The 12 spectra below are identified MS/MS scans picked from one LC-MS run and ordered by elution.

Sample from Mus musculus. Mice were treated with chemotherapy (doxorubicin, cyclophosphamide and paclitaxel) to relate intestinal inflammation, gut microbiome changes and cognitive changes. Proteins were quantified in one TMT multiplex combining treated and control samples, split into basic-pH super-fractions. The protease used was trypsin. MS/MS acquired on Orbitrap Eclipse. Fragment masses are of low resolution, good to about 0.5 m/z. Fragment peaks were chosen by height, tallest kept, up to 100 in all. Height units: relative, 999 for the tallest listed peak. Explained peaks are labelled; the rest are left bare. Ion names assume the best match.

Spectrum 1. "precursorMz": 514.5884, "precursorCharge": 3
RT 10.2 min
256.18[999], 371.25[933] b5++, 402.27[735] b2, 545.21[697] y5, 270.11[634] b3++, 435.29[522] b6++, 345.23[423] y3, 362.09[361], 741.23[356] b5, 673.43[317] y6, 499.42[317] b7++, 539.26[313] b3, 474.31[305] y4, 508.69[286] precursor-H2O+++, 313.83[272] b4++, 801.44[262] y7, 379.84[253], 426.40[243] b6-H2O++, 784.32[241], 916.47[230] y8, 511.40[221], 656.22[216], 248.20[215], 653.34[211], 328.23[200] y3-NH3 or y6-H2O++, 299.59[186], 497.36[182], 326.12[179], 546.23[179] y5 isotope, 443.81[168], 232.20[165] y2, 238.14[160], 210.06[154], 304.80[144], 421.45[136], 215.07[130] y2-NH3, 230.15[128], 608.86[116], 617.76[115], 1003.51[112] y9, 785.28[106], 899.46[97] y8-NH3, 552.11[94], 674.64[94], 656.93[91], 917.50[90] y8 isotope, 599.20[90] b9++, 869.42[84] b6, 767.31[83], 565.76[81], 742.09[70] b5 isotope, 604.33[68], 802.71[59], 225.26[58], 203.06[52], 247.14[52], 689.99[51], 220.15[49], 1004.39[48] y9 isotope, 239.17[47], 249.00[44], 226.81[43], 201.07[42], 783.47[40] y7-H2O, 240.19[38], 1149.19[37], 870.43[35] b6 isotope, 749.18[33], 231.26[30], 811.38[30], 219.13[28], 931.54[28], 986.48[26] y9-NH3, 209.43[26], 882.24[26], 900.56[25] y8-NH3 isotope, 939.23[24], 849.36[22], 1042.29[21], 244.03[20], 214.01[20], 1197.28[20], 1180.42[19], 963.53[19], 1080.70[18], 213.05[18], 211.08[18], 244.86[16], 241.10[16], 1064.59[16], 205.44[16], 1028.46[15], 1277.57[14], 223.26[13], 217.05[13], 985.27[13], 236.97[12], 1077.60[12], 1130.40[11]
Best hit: (tmt)-GDHSDQQAELGR
Confidence: 99%
Mods: a TMT 6/10/11-plex tag on the N-terminus
Chemical formula: C59[13C]4H101N20[15N]O24
Monoisotopic mass: 1540.7433 Da
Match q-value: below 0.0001
Measured neutral mass: 1540.743 Da

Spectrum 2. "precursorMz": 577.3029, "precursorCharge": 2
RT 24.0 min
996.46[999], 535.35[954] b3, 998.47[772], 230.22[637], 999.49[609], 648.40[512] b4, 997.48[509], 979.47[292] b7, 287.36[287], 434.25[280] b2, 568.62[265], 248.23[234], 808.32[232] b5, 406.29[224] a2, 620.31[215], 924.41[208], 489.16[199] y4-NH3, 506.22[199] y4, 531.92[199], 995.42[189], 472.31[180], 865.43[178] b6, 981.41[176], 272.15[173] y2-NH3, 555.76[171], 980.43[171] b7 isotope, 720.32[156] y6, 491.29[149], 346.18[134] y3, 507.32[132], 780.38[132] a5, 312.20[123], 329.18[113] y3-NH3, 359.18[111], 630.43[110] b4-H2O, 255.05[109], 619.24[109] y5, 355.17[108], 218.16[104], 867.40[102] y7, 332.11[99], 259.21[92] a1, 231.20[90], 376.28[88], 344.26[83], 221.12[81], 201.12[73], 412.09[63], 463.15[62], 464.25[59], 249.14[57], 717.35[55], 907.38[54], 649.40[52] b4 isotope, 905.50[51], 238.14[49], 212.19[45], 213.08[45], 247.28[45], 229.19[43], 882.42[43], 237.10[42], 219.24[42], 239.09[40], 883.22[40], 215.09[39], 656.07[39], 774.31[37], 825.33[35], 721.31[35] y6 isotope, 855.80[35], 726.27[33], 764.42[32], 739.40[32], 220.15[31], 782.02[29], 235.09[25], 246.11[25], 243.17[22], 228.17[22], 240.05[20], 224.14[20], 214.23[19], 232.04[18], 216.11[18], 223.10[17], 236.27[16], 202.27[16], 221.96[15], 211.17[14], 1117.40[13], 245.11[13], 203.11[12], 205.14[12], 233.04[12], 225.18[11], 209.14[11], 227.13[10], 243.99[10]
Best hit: (tmt)-GFTIC(cam)GNR
Confidence: 99%
Mods: a TMT 6/10/11-plex tag on the N-terminus and carbamidomethylation on C5
Chemical formula: C46[13C]4H81N14[15N]O14S
Monoisotopic mass: 1152.5913 Da
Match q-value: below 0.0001
Measured neutral mass: 1152.591 Da

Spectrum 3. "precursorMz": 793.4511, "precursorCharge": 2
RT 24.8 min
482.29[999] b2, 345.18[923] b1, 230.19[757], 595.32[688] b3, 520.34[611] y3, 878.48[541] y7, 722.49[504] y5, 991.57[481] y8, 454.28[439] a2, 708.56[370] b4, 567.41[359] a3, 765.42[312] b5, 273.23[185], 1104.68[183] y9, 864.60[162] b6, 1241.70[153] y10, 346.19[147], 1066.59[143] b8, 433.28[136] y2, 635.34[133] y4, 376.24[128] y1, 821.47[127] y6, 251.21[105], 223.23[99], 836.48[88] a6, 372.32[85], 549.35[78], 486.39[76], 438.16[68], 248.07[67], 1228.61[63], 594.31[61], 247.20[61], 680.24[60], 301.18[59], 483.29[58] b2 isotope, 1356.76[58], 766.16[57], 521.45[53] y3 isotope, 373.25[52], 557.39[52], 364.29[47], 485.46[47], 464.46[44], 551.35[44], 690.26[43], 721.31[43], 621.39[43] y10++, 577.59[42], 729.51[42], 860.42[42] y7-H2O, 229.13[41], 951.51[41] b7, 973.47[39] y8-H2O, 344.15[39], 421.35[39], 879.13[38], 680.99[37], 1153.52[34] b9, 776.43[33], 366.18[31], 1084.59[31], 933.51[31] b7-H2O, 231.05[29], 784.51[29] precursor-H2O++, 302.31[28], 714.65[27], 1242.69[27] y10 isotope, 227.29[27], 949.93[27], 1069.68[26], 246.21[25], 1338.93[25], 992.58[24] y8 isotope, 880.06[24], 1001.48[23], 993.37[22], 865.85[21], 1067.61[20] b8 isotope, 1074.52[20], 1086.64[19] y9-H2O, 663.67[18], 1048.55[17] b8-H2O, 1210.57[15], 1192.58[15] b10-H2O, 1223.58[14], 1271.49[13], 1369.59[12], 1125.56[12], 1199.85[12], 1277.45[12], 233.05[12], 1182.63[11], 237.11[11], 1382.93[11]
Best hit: (tmt)-DHLLGVSDSGK(tmt)
Confidence: 99%
Mods: a TMT 6/10/11-plex tag on the N-terminus and a TMT 6/10/11-plex tag on K11
Chemical formula: C63[13C]8H118N16[15N]2O22
Monoisotopic mass: 1584.8877 Da
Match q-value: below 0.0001
Measured neutral mass: 1584.888 Da

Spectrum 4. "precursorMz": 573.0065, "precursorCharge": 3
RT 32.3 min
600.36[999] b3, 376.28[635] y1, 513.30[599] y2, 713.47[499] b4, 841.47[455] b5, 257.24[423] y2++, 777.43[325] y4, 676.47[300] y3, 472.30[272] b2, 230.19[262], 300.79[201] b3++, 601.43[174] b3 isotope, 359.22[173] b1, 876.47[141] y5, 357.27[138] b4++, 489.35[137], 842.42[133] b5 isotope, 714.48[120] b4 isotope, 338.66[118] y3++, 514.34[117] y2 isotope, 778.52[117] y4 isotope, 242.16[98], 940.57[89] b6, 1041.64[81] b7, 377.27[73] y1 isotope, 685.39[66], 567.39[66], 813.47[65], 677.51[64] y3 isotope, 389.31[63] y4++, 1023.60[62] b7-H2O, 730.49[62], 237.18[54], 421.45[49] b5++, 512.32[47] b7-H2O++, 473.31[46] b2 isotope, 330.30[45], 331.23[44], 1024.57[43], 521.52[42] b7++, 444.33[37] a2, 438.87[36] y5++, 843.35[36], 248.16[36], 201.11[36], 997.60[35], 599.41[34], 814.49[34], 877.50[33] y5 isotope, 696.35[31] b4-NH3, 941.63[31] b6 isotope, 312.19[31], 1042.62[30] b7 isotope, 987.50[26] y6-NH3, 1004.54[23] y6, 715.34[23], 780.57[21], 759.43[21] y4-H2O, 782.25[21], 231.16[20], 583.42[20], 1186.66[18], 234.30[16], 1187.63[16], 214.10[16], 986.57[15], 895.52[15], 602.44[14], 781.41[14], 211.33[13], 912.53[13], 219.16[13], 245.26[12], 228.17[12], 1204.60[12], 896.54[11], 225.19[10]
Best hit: (tmt)-ELQLQVTYHK(tmt)
Confidence: 99%
Mods: a TMT 6/10/11-plex tag on the N-terminus and a TMT 6/10/11-plex tag on K10
Chemical formula: C73[13C]8H131N17[15N]2O21
Monoisotopic mass: 1715.9976 Da
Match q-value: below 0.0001
Measured neutral mass: 1715.998 Da

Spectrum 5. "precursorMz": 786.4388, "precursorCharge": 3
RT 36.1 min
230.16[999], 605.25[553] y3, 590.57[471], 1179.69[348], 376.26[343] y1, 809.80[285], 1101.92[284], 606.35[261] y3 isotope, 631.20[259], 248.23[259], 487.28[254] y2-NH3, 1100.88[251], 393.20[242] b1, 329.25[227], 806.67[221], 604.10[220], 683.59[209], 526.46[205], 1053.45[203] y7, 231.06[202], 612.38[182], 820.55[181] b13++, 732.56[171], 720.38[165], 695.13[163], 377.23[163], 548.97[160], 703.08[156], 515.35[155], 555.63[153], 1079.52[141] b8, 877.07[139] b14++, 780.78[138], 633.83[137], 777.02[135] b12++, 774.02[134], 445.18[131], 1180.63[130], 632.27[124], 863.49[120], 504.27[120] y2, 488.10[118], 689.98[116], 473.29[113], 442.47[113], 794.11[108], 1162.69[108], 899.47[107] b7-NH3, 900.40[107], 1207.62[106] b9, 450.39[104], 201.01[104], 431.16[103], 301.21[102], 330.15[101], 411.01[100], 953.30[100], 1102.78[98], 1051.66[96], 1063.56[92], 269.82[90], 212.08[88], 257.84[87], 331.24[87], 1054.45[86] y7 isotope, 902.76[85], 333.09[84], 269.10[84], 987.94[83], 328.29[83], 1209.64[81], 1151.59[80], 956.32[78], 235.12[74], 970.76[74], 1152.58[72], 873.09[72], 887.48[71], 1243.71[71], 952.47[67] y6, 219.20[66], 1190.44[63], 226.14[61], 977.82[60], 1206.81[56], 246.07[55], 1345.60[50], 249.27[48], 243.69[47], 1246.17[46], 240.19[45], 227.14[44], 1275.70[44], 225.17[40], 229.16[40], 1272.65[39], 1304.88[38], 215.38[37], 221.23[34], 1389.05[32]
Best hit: (tmt)-YVRPGGGYQPTFSLTQK(tmt)
Confidence: 99%
Mods: a TMT 6/10/11-plex tag on the N-terminus and a TMT 6/10/11-plex tag on K17
Chemical formula: C103[13C]8H171N25[15N]2O29
Monoisotopic mass: 2356.2945 Da
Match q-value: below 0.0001
Measured neutral mass: 2356.295 Da

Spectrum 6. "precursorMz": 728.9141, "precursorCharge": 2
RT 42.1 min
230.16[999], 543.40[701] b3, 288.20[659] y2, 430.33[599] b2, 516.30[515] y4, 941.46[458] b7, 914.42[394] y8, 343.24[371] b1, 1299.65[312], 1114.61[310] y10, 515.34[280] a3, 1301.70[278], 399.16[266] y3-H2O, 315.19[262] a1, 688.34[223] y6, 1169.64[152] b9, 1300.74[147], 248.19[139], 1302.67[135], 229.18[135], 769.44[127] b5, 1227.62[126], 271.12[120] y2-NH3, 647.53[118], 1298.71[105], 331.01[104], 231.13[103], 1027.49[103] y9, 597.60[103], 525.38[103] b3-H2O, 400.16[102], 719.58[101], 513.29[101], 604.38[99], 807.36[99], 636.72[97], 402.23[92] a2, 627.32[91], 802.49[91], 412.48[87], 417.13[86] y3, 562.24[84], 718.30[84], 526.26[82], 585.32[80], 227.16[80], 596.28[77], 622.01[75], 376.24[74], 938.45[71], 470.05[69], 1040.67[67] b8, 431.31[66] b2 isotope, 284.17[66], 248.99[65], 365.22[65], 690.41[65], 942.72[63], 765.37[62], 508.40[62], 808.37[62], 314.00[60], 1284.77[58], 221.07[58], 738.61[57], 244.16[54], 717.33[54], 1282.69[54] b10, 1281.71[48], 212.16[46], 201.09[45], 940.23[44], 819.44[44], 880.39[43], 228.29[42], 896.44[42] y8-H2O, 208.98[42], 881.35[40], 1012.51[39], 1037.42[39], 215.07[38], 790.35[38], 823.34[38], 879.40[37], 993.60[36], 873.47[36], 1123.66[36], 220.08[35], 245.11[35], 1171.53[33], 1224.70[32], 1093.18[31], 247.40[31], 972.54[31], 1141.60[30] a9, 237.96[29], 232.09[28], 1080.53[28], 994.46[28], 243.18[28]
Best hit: (tmt)-LSLPEGDVELR
Confidence: 99%
Mods: a TMT 6/10/11-plex tag on the N-terminus
Chemical formula: C61[13C]4H110N15[15N]O21
Monoisotopic mass: 1455.8136 Da
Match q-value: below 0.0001
Measured neutral mass: 1455.814 Da

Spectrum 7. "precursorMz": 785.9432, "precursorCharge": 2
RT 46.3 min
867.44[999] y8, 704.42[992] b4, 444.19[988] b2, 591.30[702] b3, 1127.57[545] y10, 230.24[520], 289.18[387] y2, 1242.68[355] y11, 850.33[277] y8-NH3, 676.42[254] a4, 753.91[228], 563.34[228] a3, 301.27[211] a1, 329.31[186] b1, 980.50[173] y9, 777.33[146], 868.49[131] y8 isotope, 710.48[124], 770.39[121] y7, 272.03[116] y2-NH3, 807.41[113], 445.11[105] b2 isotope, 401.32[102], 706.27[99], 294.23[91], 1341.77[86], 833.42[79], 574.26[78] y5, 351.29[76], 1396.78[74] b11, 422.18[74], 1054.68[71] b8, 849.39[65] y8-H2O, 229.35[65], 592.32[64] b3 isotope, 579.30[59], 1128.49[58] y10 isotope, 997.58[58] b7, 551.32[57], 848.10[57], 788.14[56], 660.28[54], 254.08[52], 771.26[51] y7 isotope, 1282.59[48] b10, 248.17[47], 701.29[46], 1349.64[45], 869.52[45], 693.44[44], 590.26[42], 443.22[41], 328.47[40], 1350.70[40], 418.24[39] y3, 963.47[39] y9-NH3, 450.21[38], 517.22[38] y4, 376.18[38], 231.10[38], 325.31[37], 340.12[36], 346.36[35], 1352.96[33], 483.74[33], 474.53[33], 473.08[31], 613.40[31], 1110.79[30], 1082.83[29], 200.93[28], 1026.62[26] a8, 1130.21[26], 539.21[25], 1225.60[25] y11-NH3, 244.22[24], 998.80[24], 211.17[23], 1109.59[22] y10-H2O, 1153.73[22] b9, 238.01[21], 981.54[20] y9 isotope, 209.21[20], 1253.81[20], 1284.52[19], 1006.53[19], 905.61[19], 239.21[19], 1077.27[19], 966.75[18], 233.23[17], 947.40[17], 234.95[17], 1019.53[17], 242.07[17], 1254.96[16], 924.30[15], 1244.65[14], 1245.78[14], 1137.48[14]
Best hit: (tmt)-VDFLPPVGVENR
Confidence: 99%
Mods: a TMT 6/10/11-plex tag on the N-terminus
Chemical formula: C69[13C]4H116N17[15N]O20
Monoisotopic mass: 1569.8718 Da
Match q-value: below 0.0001
Measured neutral mass: 1569.872 Da

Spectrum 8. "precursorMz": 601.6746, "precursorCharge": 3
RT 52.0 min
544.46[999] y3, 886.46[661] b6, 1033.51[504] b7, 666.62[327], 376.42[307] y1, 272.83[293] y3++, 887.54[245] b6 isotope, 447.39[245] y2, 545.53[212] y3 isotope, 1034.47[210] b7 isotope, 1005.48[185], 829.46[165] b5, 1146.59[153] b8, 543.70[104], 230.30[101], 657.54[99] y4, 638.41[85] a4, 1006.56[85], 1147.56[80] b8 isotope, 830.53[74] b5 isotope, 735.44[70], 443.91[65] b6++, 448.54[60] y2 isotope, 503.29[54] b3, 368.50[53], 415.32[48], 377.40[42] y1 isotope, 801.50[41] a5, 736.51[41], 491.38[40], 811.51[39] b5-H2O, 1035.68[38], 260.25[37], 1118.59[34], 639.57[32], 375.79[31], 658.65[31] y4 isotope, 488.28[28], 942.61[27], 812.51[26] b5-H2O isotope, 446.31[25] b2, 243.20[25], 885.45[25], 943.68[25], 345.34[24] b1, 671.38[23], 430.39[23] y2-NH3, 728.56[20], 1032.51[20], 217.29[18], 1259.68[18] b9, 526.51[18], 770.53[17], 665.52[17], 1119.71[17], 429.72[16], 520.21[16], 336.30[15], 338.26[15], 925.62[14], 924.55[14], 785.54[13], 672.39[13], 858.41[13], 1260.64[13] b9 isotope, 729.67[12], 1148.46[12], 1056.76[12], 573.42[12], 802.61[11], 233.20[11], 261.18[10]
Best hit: (tmt)-DTGYYGFLLPAK(tmt)
Confidence: 99%
Mods: a TMT 6/10/11-plex tag on the N-terminus and a TMT 6/10/11-plex tag on K12
Chemical formula: C81[13C]8H133N15[15N]2O22
Monoisotopic mass: 1802.0020 Da
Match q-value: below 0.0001
Measured neutral mass: 1802.002 Da

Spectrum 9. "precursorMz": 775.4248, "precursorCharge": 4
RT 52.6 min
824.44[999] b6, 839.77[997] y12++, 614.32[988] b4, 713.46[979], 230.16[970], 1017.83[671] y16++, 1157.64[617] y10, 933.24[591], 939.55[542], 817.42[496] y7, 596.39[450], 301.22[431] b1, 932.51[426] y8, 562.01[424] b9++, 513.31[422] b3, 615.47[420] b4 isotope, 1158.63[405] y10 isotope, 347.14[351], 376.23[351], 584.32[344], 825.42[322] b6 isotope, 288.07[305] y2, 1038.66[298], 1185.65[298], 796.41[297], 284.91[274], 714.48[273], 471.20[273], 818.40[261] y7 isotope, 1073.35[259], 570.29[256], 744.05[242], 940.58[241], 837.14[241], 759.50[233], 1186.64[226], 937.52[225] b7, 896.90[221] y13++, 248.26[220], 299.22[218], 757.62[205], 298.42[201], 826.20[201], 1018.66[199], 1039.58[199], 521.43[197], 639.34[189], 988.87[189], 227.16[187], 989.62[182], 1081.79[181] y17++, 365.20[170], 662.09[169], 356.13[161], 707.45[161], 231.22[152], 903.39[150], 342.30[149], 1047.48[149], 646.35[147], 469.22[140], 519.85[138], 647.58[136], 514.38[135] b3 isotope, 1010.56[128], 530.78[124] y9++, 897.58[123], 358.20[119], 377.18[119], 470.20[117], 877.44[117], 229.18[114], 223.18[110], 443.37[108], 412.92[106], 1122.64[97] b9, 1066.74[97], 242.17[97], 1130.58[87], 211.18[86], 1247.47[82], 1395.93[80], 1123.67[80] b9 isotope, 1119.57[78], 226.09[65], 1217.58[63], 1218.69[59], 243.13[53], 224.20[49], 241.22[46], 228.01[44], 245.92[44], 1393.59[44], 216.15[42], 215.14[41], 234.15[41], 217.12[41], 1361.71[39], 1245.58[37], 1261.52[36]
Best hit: (tmt)-APDTPLLQGIADYK(tmt)PQDGETIELR
Confidence: 99%
Mods: a TMT 6/10/11-plex tag on the N-terminus and a TMT 6/10/11-plex tag on K14
Chemical formula: C132[13C]8H226N32[15N]2O44
Monoisotopic mass: 3097.6701 Da
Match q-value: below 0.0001
Measured neutral mass: 3097.670 Da

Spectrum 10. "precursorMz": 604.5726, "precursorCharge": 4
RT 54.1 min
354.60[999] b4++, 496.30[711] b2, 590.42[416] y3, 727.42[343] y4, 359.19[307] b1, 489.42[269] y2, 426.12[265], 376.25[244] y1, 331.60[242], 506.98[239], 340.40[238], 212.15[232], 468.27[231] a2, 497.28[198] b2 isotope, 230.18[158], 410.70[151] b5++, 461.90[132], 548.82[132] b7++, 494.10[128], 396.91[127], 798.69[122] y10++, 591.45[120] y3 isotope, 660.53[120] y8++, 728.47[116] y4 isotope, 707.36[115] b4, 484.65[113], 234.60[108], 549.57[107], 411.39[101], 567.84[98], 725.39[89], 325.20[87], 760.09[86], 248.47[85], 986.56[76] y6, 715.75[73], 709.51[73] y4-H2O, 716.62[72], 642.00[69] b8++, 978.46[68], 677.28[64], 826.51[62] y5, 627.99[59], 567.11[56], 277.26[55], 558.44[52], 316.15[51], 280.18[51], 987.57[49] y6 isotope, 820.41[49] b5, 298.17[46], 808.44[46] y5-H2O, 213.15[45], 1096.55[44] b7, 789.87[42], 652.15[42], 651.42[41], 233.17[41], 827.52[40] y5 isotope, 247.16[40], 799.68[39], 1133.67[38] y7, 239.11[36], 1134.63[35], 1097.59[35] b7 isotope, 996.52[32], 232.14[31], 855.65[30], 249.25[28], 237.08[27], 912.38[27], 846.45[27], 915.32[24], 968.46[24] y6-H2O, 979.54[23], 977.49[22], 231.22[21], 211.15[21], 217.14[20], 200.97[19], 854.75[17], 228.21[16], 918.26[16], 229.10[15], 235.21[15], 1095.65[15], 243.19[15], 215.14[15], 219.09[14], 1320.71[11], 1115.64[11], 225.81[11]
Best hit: (tmt)-EHPNLFEWFC(cam)VHTLK(tmt)
Confidence: 99%
Mods: a TMT 6/10/11-plex tag on the N-terminus, carbamidomethylation on C10 and a TMT 6/10/11-plex tag on K15
Chemical formula: C108[13C]8H169N25[15N]2O27S
Monoisotopic mass: 2414.2611 Da
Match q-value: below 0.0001
Measured neutral mass: 2414.261 Da

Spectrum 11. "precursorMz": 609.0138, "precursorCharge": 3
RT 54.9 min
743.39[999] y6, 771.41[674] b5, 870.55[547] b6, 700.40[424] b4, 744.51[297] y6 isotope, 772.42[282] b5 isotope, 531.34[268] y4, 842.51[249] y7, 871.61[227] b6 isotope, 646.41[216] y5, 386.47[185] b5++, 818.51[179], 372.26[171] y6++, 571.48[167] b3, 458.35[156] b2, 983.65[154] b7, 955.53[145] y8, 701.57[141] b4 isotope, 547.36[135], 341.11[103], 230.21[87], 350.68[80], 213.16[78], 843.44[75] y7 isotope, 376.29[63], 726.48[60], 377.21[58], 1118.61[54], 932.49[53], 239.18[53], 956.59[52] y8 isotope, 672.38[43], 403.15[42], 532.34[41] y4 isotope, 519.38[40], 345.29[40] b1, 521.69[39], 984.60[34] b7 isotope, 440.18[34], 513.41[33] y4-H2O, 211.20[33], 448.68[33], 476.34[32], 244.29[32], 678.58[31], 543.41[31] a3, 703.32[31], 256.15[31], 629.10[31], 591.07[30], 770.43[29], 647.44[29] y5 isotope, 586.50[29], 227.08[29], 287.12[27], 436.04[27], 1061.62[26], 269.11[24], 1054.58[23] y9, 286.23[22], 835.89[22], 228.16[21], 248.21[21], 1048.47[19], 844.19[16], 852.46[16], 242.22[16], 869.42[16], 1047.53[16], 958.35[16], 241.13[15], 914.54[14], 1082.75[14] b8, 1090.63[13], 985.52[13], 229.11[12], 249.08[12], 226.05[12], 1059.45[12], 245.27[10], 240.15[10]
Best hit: (tmt)-DLIEAVLVPDQVER
Confidence: 99%
Mods: a TMT 6/10/11-plex tag on the N-terminus
Chemical formula: C78[13C]4H138N19[15N]O26
Monoisotopic mass: 1824.0196 Da
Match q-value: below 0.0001
Measured neutral mass: 1824.020 Da

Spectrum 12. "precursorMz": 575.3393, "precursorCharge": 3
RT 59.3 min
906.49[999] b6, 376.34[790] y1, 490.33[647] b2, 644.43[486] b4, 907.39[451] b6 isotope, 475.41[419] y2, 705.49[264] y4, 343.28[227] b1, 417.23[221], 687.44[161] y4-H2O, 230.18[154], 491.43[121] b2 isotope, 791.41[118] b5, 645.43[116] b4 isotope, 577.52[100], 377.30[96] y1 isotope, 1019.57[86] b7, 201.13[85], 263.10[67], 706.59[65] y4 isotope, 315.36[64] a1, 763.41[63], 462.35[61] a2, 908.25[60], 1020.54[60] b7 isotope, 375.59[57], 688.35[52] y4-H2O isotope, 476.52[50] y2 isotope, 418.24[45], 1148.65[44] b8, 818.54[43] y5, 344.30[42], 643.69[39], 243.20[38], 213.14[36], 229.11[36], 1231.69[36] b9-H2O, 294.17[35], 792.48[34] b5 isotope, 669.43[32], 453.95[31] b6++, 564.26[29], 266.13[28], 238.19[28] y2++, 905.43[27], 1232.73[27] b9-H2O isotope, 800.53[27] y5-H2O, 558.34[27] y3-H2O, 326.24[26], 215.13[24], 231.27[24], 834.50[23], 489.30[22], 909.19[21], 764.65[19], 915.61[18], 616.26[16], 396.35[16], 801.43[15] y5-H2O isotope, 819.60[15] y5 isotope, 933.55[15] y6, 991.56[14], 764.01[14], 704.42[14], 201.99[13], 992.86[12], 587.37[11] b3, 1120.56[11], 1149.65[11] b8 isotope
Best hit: (tmt)-LFPGFDLETVK(tmt)
Confidence: 99%
Mods: a TMT 6/10/11-plex tag on the N-terminus and a TMT 6/10/11-plex tag on K11
Chemical formula: C77[13C]8H132N14[15N]2O21
Monoisotopic mass: 1722.9962 Da
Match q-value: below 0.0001
Measured neutral mass: 1722.996 Da